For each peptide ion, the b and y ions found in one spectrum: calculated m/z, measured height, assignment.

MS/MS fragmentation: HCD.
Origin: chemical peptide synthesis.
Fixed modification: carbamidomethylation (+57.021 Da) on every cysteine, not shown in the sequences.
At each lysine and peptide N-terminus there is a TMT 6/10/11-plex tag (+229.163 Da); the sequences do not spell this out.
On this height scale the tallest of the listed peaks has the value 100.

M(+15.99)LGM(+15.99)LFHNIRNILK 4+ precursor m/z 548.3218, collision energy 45
376.276	76	y1+
377.206	39	b1+
412.929	22	y8+++
436.798	9	y5++
461.952	5	y9+++
489.360	56	y2+
490.290	10	b2+
493.340	28	y6++
547.311	51	b3+
550.361	78	y7++
602.444	12	y3+
618.891	100	y8++
692.425	42	y9++
694.347	16	b4+
716.487	20	y4+
748.967	15	y10++
807.431	4	b5+

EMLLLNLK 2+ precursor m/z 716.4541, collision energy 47
359.213	100	b1+
376.276	37	y1+
489.360	18	y2+
490.253	92	b2+
603.337	67	b3+
716.421	38	b4+
829.505	10	b5+
942.655	1	y6+
943.548	7	b6+
1073.695	1	y7+

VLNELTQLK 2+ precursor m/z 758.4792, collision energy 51
329.239	100	b1+
376.276	33	y1+
442.323	40	b2+
489.360	13	y2+
556.366	47	b3+
617.418	4	y3+
685.408	37	b4+
718.466	4	y4+
798.492	7	b5+
899.540	2	b6+

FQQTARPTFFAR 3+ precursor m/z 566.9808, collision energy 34
175.119	76	y1+
246.156	4	y2+
369.700	14	y6++
377.239	12	b1+
393.224	8	y3+
481.274	56	b6++
483.269	7	y8++
505.297	22	b2+
540.293	15	y4+
580.325	19	b8++
597.823	6	y10++
633.356	22	b3+
641.341	9	y5+
653.859	59	b9++
661.852	15	y11++
727.393	79	b10++
734.403	12	b4+
738.393	100	y6+
762.912	58	b11++
805.441	12	b5+

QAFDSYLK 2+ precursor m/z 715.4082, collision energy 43
358.229	100	b1+
376.276	38	y1+
429.266	41	b2+
489.360	17	y2+
576.334	12	b3+
652.423	5	y3+
691.361	51	b4+
739.455	9	y4+
778.393	13	b5+
854.482	3	y5+
941.457	3	b6+
1001.551	1	y6+
1072.588	2	y7+

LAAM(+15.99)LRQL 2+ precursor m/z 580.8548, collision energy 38
132.102	12	y1+
260.160	12	y2+
343.254	100	b1+
414.291	45	b2+
416.262	14	y3+
451.278	35	b6++
485.328	75	b3+
529.346	24	y4+
632.364	50	b4+
676.381	5	y5+
745.448	14	b5+
747.418	5	y6+
818.455	19	y7+

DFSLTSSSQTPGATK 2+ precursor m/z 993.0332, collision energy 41
345.197	84	b1+
376.276	49	y1+
477.323	33	y2+
492.266	39	b2+
548.361	10	y3+
579.298	76	b3+
605.382	11	y4+
692.382	43	b4+
702.435	100	y5+
793.429	27	b5+
803.482	14	y6+
880.461	14	b6+
967.493	12	b7+
1054.525	8	b8+
1105.605	4	y9+
1182.584	10	b9+
1283.632	4	b10+
1293.685	2	y11+